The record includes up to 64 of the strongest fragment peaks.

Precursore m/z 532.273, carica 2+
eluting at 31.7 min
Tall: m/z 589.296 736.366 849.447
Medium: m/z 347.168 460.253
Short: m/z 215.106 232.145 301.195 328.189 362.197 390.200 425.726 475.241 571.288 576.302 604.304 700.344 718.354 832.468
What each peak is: 232.145 y2; 347.168 y3; 460.253 y4; 589.296 y5; 736.366 y6; 849.447 y7; 215.106 b2; 328.189 b3; 604.304 b5; 571.288 y5-H2O; 718.354 y6-H2O; 576.302 a5
Proposed sequence: DVIFELN(deam)GR (confident)
Mods: deamidation on N7
Theoretical neutral mass: 1062.5346 Da
Share of listed intensity explained: 96%
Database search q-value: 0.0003
Precursor neutral mass: 1062.531 Da
Residues the ladder does not order: D1-V2, G8-R9

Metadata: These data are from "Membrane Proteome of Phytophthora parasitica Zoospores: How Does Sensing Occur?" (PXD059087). Organism of origin: Phytophthora nicotianae. The study asks which membrane proteins of Phytophthora parasitica zoospores could mediate environmental sensing, and whether they are polarized between flagella and cell body. Flagella and cell bodies were separated by vortexing, enriched for membrane proteins, gel-fractionated into bands and analysed by label-free LC-MS/MS in four biological replicates per fraction. Experimental condition: material: zoospore flagella membrane fraction; time: zoospore stage; medium: V8 liquid medium, then 2% water agar for 7 days, zoospores released in water; extract: membrane-enriched (Mem-PER), SDS-PAGE gel band in-gel tryptic digest. The protein sample was treated with trypsin for digestion. Which instrument? timsTOF Pro.